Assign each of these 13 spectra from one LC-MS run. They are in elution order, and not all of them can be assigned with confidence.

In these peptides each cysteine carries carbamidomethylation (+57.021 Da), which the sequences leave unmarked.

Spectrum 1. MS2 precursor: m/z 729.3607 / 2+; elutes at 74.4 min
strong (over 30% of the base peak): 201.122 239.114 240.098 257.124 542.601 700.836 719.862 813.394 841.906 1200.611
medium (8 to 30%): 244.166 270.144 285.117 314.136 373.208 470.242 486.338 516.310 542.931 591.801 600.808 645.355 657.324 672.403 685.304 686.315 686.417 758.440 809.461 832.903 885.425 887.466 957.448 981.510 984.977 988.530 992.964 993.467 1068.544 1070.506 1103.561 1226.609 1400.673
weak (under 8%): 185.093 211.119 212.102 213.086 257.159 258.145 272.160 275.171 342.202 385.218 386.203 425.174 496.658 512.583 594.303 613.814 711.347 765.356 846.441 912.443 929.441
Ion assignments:
| m/z | ion |
|---|---|
| 239.114 | b2-H2O |
| 240.098 | b2-NH3 |
| 257.124 | b2 |
| 257.159 | y2-H2O |
| 258.145 | y2-NH3 |
| 275.171 | y2 |
| 314.136 | PDT internal |
| 385.218 | y3-H2O |
| 386.203 | y3-NH3 |
| 516.310 | y4 |
| 591.801 | y10-H2O++ |
| 600.808 | y10++ |
| 645.355 | y5 |
| 685.304 | PDTELE internal |
| 719.862 | prec-H2O++ |
| 758.440 | y6 |
| 988.530 | y8 |
| 1103.561 | y9 |
| 1200.611 | y10 |
Top hit: QQPDTELEIQQK with an M+1 precursor (strong)
Bond coverage: 7 of 11

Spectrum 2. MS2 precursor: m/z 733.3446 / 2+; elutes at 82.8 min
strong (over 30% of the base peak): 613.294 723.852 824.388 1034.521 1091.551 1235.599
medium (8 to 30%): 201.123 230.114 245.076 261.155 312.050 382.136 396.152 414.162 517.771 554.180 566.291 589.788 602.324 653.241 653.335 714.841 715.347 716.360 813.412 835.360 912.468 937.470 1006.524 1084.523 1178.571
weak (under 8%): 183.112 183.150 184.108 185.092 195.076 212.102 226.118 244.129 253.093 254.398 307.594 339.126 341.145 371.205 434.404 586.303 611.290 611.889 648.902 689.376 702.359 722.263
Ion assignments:
| m/z | ion |
|---|---|
| 212.102 | b2-H2O |
| 230.114 | b2 |
| 414.162 | b5-NH3 |
| 517.771 | y9++ |
| 566.291 | y4 |
| 589.788 | y11++ |
| 653.335 | y5 |
| 723.852 | prec-H2O++ |
| 824.388 | y7 |
| 937.470 | y8 |
| 1034.521 | y9 |
| 1091.551 | y10 |
| 1178.571 | y11 |
| 1235.599 | y12 |
Top hit: QTGSGPLGNSYVER with an M+1 precursor (strong)
Bond coverage: 8 of 13

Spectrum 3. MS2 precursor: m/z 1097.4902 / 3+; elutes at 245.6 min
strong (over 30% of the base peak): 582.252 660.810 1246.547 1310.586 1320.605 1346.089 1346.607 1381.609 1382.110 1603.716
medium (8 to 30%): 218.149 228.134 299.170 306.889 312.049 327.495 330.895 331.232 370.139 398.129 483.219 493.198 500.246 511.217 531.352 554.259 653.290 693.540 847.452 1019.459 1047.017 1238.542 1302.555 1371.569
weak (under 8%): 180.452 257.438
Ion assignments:
| m/z | ion |
|---|---|
| 218.149 | y2 |
| 228.134 | GGL internal |
| 299.170 | GGLA internal |
| 331.232 | y3 |
| 398.129 | b5-H2O |
| 511.217 | b6-H2O |
| 531.352 | y5 |
| 582.252 | b7-H2O |
| 653.290 | b8-H2O |
| 660.810 | y12++ |
| 847.452 | y8 |
| 1019.459 | y19-H2O++ |
| 1246.547 | y23++ |
| 1310.586 | y25++ |
| 1320.605 | y12 |
| 1346.089 | y26++ |
| 1371.569 | b28-H2O++ |
| 1381.609 | y27++ |
| 1382.110 | y27++ isotope |
| 1603.716 | y15 |
Top hit: AN[Deamidated]DGGLAAGAPAMHMASYGPEPCTDNSDSLIAK (strong); ANDGGLAAGAPAMHMASYGPEPCTDNSDSLIAK with an M+1 precursor (very weak)
A deamidated peptide is hard to tell from a heavier isotope of the unmodified one.
Bond coverage: 10 of 32

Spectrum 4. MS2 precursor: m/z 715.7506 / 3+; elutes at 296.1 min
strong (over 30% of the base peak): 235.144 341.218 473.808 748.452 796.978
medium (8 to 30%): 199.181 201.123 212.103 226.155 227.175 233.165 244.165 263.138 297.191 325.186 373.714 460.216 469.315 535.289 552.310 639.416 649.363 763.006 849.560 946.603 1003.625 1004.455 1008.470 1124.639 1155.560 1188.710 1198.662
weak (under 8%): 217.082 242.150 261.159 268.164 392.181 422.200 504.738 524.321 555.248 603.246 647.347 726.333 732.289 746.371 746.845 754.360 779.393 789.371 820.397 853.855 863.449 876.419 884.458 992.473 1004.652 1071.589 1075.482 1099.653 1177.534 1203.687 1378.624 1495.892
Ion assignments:
| m/z | ion |
|---|---|
| 212.103 | b3 |
| 226.155 | y2-H2O |
| 244.165 | y2 |
| 268.164 | PGL internal |
| 297.191 | a4 |
| 325.186 | b4 |
| 341.218 | LNL internal |
| 422.200 | b5-NH3 |
| 469.315 | y4 |
| 473.808 | y9++ |
| 524.321 | a6 |
| 535.289 | b6-NH3 |
| 552.310 | b6 |
| 639.416 | y6 |
| 649.363 | b7 |
| 748.452 | y16++ |
| 796.978 | y17++ |
| 849.560 | y8 |
| 946.603 | y9 |
| 1003.625 | y10 |
| 1188.710 | y13 |
| 1198.662 | b14 |
| 1495.892 | y16 |
Top hit: GPGLNLPPPIGGAGPPLGLPKPK with an M+1 precursor (strong)
Bond coverage: 11 of 22

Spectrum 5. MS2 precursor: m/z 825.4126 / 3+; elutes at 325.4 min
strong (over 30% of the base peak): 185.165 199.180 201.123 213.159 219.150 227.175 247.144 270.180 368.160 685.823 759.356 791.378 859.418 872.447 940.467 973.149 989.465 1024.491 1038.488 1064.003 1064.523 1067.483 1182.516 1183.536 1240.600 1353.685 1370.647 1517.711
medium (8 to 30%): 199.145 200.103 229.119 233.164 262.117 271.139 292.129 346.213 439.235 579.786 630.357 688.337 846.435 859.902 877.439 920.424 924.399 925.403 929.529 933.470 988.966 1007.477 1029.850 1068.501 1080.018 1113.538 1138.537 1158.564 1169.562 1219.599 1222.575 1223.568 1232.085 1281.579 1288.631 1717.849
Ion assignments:
| m/z | ion |
|---|---|
| 199.180 | a2 |
| 227.175 | b2 |
| 271.139 | AQA internal |
| 439.235 | y7++ |
| 579.786 | y10++ |
| 685.823 | y12++ |
| 759.356 | y13++ |
| 859.418 | y15++ |
| 877.439 | y7 |
| 988.966 | y17++ |
| 989.465 | y17++ isotope |
| 1024.491 | y18++ |
| 1080.018 | y19-NH3++ |
| 1158.564 | y10 |
| 1370.647 | y12 |
| 1517.711 | y13 |
| 1717.849 | y15 |
Top hit: LIAQACVSIFPDSGHFNVDNIR with an M+1 precursor (weak); LIAQ[Deamidated]ACVSIFPDSGHFNVDNIR (very weak)
A deamidated peptide is hard to tell from a heavier isotope of the unmodified one.

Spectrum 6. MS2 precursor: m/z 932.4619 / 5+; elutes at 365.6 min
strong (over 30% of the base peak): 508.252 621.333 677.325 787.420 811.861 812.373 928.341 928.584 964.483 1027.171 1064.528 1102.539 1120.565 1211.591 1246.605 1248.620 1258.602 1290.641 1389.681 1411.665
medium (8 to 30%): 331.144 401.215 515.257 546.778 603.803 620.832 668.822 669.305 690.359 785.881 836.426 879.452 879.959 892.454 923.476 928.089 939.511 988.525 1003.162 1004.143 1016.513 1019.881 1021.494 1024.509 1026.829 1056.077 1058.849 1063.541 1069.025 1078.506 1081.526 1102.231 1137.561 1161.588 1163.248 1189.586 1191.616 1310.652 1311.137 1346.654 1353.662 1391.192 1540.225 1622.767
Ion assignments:
| m/z | ion |
|---|---|
| 508.252 | b4 |
| 546.778 | b9++ |
| 603.803 | b10++ |
| 621.333 | b5 |
| 668.822 | b11-NH3++ |
| 677.325 | b11++ |
| 690.359 | b6-H2O |
| 836.426 | b7 |
| 964.483 | b8 |
| 1003.162 | y26+++ |
| 1024.509 | b27+++ |
| 1026.829 | y27+++ |
| 1027.171 | y27+++ isotope |
| 1064.528 | y28+++ |
| 1102.231 | y29+++ |
| 1137.561 | y19++ |
| 1246.605 | y21++ |
| 1258.602 | y10 |
| 1310.652 | y22++ |
| 1353.662 | b11 |
| 1389.681 | y24++ |
Top hit: HQELLSQQQNFILATQSAQAFLDQHGHNLTPEEQQMLQQK with an M+1 precursor (very weak); HQELLSQQQNFILATQSAQ[Deamidated]AFLDQHGHNLTPEEQQMLQQK (very weak); HQELLSQQQNFILATQ[Deamidated]SAQAFLDQHGHNLTPEEQQMLQQK (very weak); HQELLSQQQNFILATQSAQAFLDQHGHN[Deamidated]LTPEEQQMLQQK (very weak)

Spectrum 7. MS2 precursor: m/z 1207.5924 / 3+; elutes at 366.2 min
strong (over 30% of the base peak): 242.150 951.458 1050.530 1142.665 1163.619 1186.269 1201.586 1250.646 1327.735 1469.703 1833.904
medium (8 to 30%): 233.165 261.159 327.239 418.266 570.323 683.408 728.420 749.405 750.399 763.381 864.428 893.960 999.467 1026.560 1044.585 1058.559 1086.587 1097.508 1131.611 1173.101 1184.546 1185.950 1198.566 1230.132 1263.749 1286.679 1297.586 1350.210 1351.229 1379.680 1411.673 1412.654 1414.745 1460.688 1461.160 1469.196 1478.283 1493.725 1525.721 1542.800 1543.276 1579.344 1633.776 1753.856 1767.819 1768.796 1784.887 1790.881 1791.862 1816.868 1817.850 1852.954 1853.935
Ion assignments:
| m/z | ion |
|---|---|
| 242.150 | b3 |
| 418.266 | y4 |
| 570.323 | b6 |
| 683.408 | b7 |
| 749.405 | y7 |
| 864.428 | y8 |
| 951.458 | y9 |
| 1026.560 | b10 |
| 1050.530 | y10 |
| 1163.619 | y11 |
| 1201.586 | prec-NH3+++ |
| 1250.646 | y12 |
| 1297.586 | y23++ |
| 1379.680 | y13 |
| 1460.688 | y26-NH3++ |
| 1469.196 | y26++ |
| 1469.703 | y26++ isotope |
| 1493.725 | y14 |
| 1525.721 | y27++ |
| 1753.856 | b16 |
| 1767.819 | y16 |
| 1852.954 | b17 |
Top hit: LAGLSQITNQLHTFNDVCNNESLVSDTETSIAK with an M+1 precursor (strong)
Bond coverage: 15 of 32

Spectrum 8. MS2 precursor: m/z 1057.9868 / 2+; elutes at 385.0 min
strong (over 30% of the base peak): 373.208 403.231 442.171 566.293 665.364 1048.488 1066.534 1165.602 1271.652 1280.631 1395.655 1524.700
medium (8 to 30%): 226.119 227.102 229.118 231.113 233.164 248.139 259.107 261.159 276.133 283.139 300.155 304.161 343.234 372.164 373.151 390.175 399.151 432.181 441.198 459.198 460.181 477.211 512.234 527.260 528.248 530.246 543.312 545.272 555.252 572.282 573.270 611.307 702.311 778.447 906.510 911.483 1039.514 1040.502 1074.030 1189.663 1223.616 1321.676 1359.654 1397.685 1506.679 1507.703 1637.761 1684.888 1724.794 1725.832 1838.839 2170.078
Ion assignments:
| m/z | ion |
|---|---|
| 229.118 | VE internal |
| 248.139 | a2 |
| 259.107 | b2-NH3 |
| 276.133 | b2 |
| 304.161 | y2 |
| 372.164 | b3-H2O |
| 373.151 | b3-NH3 |
| 390.175 | b3 |
| 403.231 | y3 |
| 459.198 | b4-H2O |
| 460.181 | b4-NH3 |
| 477.211 | b4 |
| 566.293 | y4 |
| 572.282 | b5-H2O |
| 573.270 | b5-NH3 |
| 665.364 | y5 |
| 702.311 | b6-NH3 |
| 778.447 | y6 |
| 906.510 | y7 |
| 1048.488 | prec-H2O++ |
| 1066.534 | y8 |
| 1165.602 | y9 |
| 1280.631 | y10 |
| 1395.655 | y11 |
| 1506.679 | y12-H2O |
| 1524.700 | y12 |
| 1637.761 | y13 |
| 1724.794 | y14 |
| 1838.839 | y15 |
Top hit: QFNSIEDDVCQLVYVER with an M+1 precursor (strong)
Bond coverage: 14 of 16

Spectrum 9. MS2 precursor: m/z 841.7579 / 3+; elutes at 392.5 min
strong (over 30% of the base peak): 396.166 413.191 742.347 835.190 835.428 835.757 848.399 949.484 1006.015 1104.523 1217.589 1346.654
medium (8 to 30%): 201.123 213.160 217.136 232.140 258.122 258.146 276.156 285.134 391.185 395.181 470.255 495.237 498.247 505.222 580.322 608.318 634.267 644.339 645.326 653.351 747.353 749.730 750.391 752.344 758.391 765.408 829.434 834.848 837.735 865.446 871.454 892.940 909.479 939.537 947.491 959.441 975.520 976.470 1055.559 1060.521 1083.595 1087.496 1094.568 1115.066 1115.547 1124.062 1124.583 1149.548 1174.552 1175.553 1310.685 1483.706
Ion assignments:
| m/z | ion |
|---|---|
| 201.123 | LS internal |
| 213.160 | VL internal |
| 258.122 | b2-H2O |
| 258.146 | y2-H2O |
| 276.156 | y2 |
| 285.134 | FH internal |
| 391.185 | y3 |
| 395.181 | b3-H2O |
| 396.166 | b3-NH3 |
| 413.191 | b3 |
| 495.237 | b4-NH3 |
| 505.222 | y4 |
| 580.322 | b10-NH3++ |
| 608.318 | b5-NH3 |
| 634.267 | y5 |
| 644.339 | b11-H2O++ |
| 653.351 | b11++ |
| 742.347 | y12++ |
| 747.353 | y6 |
| 749.730 | y19+++ |
| 765.408 | b13-NH3++ |
| 829.434 | b14-NH3++ |
| 835.428 | prec-H2O+++ |
| 835.757 | prec-NH3+++ |
| 848.399 | y7 |
| 892.940 | y15++ |
| 909.479 | b8-NH3 |
| 949.484 | y16++ |
| 959.441 | y8-NH3 |
| 976.470 | y8 |
| 1006.015 | y17++ |
| 1055.559 | y18++ |
| 1087.496 | y9-NH3 |
| 1104.523 | y9 |
| 1115.066 | b19-H2O++ |
| 1115.547 | b19-NH3++ |
| 1124.062 | b19++ |
| 1217.589 | y10 |
| 1346.654 | y11 |
| 1483.706 | y12 |
Top hit: QFHVLLSTIHELQQTLENDEK with an M+1 precursor (strong)
Bond coverage: 16 of 20

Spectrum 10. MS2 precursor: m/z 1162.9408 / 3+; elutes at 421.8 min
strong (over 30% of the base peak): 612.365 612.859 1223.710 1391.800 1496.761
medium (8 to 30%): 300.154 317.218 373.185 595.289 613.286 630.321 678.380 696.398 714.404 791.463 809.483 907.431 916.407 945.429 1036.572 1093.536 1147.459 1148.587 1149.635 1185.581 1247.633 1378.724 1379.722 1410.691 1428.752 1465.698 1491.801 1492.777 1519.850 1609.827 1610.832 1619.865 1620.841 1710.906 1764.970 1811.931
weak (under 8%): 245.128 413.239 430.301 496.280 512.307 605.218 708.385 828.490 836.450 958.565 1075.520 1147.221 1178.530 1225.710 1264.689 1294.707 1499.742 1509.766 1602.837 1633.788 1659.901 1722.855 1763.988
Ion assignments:
| m/z | ion |
|---|---|
| 245.128 | a3 |
| 373.185 | PFQ internal |
| 612.365 | y11++ |
| 630.321 | b6 |
| 696.398 | y13++ |
| 958.565 | y8 |
| 1223.710 | y11 |
| 1294.707 | y25++ |
| 1391.800 | y13 |
| 1428.752 | y29++ |
| 1519.850 | y14 |
| 1722.855 | b19 |
| 1763.988 | y16 |
Top hit: ASNPFLPGGGPATGPSVTNPFQPAPPATLTLNQLR with an M+1 precursor (weak)

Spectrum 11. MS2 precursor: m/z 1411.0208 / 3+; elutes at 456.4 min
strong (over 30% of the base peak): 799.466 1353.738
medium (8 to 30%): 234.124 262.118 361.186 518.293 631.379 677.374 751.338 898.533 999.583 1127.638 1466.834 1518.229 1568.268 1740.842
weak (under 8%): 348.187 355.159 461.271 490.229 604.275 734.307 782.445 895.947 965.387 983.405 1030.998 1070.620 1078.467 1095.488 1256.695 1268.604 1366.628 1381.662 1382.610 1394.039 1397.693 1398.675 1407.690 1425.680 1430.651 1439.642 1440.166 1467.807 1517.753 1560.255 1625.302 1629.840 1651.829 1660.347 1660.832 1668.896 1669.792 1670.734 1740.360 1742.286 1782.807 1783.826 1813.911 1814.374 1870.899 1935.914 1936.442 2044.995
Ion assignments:
| m/z | ion |
|---|---|
| 234.124 | a2 |
| 262.118 | b2 |
| 348.187 | y3 |
| 355.159 | PEGA internal |
| 361.186 | b3 |
| 461.271 | y4 |
| 490.229 | b4 |
| 518.293 | y5 |
| 604.275 | b5 |
| 631.379 | y6 |
| 677.374 | y14++ |
| 734.307 | b6-NH3 |
| 751.338 | b6 |
| 782.445 | y8-NH3 |
| 799.466 | y8 |
| 898.533 | y9 |
| 965.387 | b8-NH3 |
| 999.583 | y10 |
| 1070.620 | y11 |
| 1078.467 | b9-NH3 |
| 1095.488 | b9 |
| 1127.638 | y12 |
| 1256.695 | y13 |
| 1268.604 | y24++ |
| 1353.738 | y14 |
| 1425.680 | y27++ |
| 1430.651 | b25-H2O++ |
| 1439.642 | b25++ |
| 1466.834 | y15 |
| 1518.229 | y29++ |
| 1560.255 | y30-NH3++ |
| 1625.302 | y31++ |
| 1651.829 | y17-NH3 |
| 1660.832 | y32++ |
| 1668.896 | y17 |
| 1740.842 | y33++ |
| 1814.374 | y34++ |
| 1935.914 | y36++ |
| 2044.995 | b18 |
Top hit: NFVENFCAITGQSLNHVLCN[Deamidated]QDSDLPEGATVPALGLSNK (weak); NFVENFCAITGQSLNHVLCNQ[Deamidated]DSDLPEGATVPALGLSNK (very weak); NFVENFCAITGQ[Deamidated]SLNHVLCNQDSDLPEGATVPALGLSNK (very weak); NFVENFCAITGQSLN[Deamidated]HVLCNQDSDLPEGATVPALGLSNK (very weak)
Localization is not certain.

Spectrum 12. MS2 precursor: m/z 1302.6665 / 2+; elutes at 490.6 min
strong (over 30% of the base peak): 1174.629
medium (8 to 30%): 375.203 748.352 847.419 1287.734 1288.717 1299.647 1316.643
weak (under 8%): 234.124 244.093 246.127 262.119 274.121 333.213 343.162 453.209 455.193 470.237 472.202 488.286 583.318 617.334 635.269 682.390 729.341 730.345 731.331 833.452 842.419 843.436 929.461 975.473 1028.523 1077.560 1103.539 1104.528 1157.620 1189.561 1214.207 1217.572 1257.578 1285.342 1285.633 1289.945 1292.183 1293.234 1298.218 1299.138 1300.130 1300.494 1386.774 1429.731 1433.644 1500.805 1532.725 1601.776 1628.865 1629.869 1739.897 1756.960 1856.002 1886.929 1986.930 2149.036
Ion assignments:
| m/z | ion |
|---|---|
| 244.093 | b2 |
| 333.213 | y3 |
| 343.162 | b3 |
| 470.237 | VQQN internal |
| 472.202 | b4 |
| 635.269 | b5 |
| 729.341 | PPFCNL internal |
| 730.345 | b6-H2O |
| 731.331 | b6-NH3 |
| 748.352 | b6 |
| 833.452 | y7 |
| 847.419 | b7 |
| 975.473 | b8 |
| 1077.560 | y9 |
| 1103.539 | b9 |
| 1157.620 | y10-NH3 |
| 1174.629 | y10 |
| 1217.572 | b10 |
| 1287.734 | y11 |
| 1316.643 | b11 |
| 1386.774 | y12 |
| 1429.731 | b12 |
| 1500.805 | y13 |
| 1628.865 | y14 |
| 1629.869 | y14 isotope |
| 1739.897 | y15-NH3 |
| 1756.960 | y15 |
| 1856.002 | y16 |
Top hit: DQVEYLVQQNVIPPFCNLLSVK with an M+1 precursor (strong)
Bond coverage: 14 of 21

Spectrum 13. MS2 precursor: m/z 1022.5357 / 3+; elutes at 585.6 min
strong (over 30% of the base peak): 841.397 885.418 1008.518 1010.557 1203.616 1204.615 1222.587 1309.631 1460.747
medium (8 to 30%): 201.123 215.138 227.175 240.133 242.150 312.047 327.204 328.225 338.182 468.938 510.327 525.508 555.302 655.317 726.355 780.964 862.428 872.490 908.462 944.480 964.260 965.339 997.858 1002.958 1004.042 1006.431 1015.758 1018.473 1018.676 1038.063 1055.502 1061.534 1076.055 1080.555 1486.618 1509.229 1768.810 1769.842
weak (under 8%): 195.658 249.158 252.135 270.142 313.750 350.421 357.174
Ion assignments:
| m/z | ion |
|---|---|
| 215.138 | b2 |
| 328.225 | b3 |
| 338.182 | y2 |
| 510.327 | b5-H2O |
| 655.317 | y5 |
| 726.355 | y6 |
| 841.397 | y7 |
| 885.418 | y16++ |
| 1222.587 | y11 |
| 1309.631 | y12 |
| 1769.842 | y16 |
Top hit: TILLSVISLLNEPN[Deamidated]TFSPANVDASVMYR (moderate); TILLSVISLLN[Deamidated]EPNTFSPANVDASVMYR (very weak); TILLSVISLLNEPNTFSPANVDASVMYR with an M+1 precursor (very weak)

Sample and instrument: Taxon: Homo sapiens. Sample conditions: material: cell lysate tryptic digest; method: 1D RP UHPLC-MS/MS, 600 min gradient. Peptides were generated by digestion with trypsin. Fragmentation was carried out by HCD.